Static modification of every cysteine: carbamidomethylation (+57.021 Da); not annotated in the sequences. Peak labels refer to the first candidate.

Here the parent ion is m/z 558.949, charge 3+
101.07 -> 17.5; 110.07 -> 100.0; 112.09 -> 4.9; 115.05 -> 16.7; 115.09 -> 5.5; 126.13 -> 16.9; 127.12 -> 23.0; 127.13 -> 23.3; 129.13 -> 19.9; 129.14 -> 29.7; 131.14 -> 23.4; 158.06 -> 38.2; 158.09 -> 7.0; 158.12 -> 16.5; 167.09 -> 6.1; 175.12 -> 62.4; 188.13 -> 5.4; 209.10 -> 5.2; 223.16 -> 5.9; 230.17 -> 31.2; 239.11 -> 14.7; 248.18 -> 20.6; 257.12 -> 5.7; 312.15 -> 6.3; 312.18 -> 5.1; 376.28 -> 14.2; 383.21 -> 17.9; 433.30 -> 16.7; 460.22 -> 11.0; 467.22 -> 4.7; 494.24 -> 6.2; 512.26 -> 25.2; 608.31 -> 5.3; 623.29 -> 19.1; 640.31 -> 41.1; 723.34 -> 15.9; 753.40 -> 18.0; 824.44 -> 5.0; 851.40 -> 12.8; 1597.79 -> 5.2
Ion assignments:
  101.07 imm Q
  110.07 imm H
  112.09 imm R-NH3
  158.06 b1
  158.09 y1-NH3
  175.12 y1
  209.10 int. AH
  239.11 b2-H2O
  257.12 b2
  312.15 y5-NH3 2+
  312.18 y2
  383.21 y3
  467.22 int. THID
  494.24 y4-H2O
  512.26 y4
  608.31 b5
  623.29 y5-NH3
  640.31 y5
  723.34 b6
  753.40 y6
  824.44 y7
  851.40 b7
Candidate peptides:
  [Carbamyl]-NVTHIDQALQEAHR - 99%
Mods: carbamylation on the N-terminus
Molecular formula: C69H111N25O24
Theoretical neutral mass: 1673.8234 Da
Share of listed intensity explained: 60%
Backbone bonds with an ion: 11 of 13
Taxon: Homo sapiens

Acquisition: This one is from Homo sapiens. FASP tryptic digestion, TMT-10plex labelling, pooled and separated by HiRIEF isoelectric focusing (IPG strips), fractions run on nano C18 LC with Q Exactive, HCD MS/MS top 5. Conditions of this sample: strain: U1810; material: lung cancer cell line cells; time: 32 h after transfection; method: TMT-10plex, HiRIEF, Q Exactive. The protease used was trypsin. Fragmentation: HCD.